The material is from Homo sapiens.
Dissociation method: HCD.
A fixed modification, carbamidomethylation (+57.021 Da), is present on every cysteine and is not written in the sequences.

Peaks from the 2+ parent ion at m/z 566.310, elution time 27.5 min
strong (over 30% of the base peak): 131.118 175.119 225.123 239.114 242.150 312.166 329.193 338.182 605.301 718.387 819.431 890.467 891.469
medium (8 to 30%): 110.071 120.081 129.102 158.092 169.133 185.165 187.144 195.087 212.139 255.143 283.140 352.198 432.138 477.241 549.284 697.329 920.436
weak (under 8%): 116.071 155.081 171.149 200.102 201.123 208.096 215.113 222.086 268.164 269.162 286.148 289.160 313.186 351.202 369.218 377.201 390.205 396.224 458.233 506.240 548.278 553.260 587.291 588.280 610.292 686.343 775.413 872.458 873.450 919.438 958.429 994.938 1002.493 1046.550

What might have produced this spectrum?
IQATLGASSQR
Est. probability: 0.99

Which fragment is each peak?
{"y6": 605.301, "y9 iso1": 891.469, "y9": 890.467, "b2": 242.150, "y1": 175.119, "y8": 819.431, "b2-NH3": 225.123, "y7": 718.387, "y1-NH3": 158.092, "y4": 477.241, "b3": 313.186, "b4-H2O": 396.224, "y5": 548.278, "y9-H2O": 872.458, "y3": 390.205, "y6-H2O": 587.291, "y2-NH3": 286.148}

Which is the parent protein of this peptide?
Scavenger receptor class A member 3 (SCARA3, Q6AZY7), residues 279 to 289.